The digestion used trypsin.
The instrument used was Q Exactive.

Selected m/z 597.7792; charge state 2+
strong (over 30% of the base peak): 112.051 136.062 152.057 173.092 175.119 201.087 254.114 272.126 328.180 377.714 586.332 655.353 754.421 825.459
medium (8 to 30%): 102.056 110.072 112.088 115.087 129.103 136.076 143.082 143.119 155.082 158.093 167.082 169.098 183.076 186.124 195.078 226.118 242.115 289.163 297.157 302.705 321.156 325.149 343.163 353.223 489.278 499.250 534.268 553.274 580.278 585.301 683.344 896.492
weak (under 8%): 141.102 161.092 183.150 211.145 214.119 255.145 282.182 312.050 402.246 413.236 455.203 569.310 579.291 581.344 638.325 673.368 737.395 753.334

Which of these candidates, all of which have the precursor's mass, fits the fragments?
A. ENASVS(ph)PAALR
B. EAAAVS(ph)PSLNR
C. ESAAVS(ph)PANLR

B (EAAAVS(ph)PSLNR). Match counts for b and y ions: 1 for A, 9 for B and 2 for C.

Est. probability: 0.99
Peak annotations: 102.056 a1 | 112.088 imm R-NH3 | 115.087 int. AA-CO | 143.082 int. AA | 158.093 y1-NH3 | 173.092 a2 | 175.119 y1 | 183.076 b2-H2O | 201.087 b2 | 214.119 int. AAA | 254.114 b3-H2O | 272.126 b3 | 289.163 y2 | 325.149 b4-H2O | 328.180 y6-H3PO4²⁺ | 343.163 b4 | 377.714 y7-H3PO4²⁺ | 402.246 y3 | 413.236 y8-H3PO4²⁺ | 489.278 y4 | 569.310 y5-NH3 | 586.332 y5 | 655.353 y6-H3PO4 | 753.334 y6 | 754.421 y7-H3PO4 | 825.459 y8-H3PO4 | 896.492 y9-H3PO4